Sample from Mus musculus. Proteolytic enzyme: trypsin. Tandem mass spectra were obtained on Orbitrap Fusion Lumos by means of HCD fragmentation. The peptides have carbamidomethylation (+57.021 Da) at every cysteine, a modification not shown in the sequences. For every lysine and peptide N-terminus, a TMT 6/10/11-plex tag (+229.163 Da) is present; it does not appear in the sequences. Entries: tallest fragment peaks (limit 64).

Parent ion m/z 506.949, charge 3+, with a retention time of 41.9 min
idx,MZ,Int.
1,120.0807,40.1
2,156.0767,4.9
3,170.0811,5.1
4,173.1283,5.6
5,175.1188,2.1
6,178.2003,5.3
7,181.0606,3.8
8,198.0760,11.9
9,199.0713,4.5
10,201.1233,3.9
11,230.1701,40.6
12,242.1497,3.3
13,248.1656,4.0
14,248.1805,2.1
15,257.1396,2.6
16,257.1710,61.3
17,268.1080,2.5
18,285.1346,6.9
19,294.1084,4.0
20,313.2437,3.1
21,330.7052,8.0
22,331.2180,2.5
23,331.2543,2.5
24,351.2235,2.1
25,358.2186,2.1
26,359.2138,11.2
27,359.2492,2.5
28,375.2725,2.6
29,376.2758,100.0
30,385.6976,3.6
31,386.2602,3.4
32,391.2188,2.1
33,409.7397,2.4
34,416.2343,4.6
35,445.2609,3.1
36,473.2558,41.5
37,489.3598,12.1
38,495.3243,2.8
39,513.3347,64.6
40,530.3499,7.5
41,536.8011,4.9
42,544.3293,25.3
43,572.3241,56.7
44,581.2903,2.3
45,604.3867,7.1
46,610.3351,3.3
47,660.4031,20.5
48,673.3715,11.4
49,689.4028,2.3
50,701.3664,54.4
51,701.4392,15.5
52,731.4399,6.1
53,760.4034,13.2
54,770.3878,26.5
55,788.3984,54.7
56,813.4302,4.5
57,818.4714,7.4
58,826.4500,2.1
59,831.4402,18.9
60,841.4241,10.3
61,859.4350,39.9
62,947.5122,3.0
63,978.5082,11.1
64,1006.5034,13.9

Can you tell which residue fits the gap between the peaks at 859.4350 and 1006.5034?
Here the gap is 147.0684, a match for phenylalanine (F) with its residue mass of 147.0684.

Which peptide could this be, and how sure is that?
EGGVESAFHK 99%

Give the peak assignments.
376.2758 y1; 513.3347 y2; 257.1710 y2 2+; 572.3241 b4; 788.3984 b6; 701.3664 b5; 473.2558 b3; 230.1701 cleaved tag; 120.0807 imm(F); 859.4350 b7; 770.3878 b6-H2O; 544.3293 a4; 660.4031 y3; 831.4402 a7; 1006.5034 b8; 760.4034 a6; 673.3715 a5; 359.2138 b1; 978.5082 a8; 841.4241 b7-H2O; 330.7052 y3 2+; 818.4714 y5; 285.1346 internal FH; 731.4399 y4; 416.2343 b2; 445.2609 a3; 947.5122 y6; 495.3243 y2-H2O; 257.1396 internal FH-CO; 359.2492 y1-NH3; 331.2180 a1; 409.7397 y5 2+

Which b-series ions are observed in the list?
b1, b2, b3, b4, b5, b6, b7 and b8.

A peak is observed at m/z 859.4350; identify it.
The ion b7 accounts for m/z 859.4350: the first 7 residues (EGGVESA), charge 1+.

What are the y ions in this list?
y1, y2, y3, y4, y5 and y6.

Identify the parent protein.
Macrophage-capping protein (Capg, P24452), residues 119 to 128.